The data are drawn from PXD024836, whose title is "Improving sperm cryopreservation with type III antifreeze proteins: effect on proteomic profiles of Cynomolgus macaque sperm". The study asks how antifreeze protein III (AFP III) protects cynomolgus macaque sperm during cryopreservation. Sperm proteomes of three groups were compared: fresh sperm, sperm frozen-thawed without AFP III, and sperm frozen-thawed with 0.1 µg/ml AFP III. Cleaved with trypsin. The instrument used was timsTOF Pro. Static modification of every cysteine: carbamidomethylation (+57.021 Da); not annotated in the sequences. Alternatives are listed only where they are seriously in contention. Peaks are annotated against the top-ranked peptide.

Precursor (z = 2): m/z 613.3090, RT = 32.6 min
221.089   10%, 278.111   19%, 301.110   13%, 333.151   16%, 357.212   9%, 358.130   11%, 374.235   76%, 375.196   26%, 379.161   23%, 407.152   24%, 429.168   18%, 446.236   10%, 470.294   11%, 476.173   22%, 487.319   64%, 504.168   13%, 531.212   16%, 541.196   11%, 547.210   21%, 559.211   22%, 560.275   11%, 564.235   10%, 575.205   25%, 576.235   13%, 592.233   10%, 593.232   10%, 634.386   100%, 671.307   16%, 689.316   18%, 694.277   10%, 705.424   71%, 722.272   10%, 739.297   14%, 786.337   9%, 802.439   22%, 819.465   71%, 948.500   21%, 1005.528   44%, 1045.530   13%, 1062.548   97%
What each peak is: 634.386 (y5) | 1062.548 (y10) | 374.235 (y3) | 705.424 (y6) | 819.465 (y7) | 487.319 (y4) | 1005.528 (y9) | 375.196 (internal FIN) | 575.205 (b6-NH3) | 407.152 (b4) | 379.161 (a4) | 802.439 (y7-NH3) | 948.500 (y8) | 278.111 (b3) | 333.151 (internal NAF) | 739.297 (b7) | 301.110 (internal GEN) | 1045.530 (y10-NH3) | 504.168 (b5-NH3) | 358.130 (internal GGEN) | 470.294 (y4-NH3) | 446.236 (internal NAFI) | 564.235 (a6) | 592.233 (b6) | 221.089 (b2) | 722.272 (b7-NH3) | 357.212 (y3-NH3)
Proposed sequence: YGGENAFINIK
Match probability: 0.99
Formula: C56H84N14O17 | Error: -8.5 ppm | Cleavages seen: 8 of 10 | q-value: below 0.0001 | Stretches of unproven order: N9-K11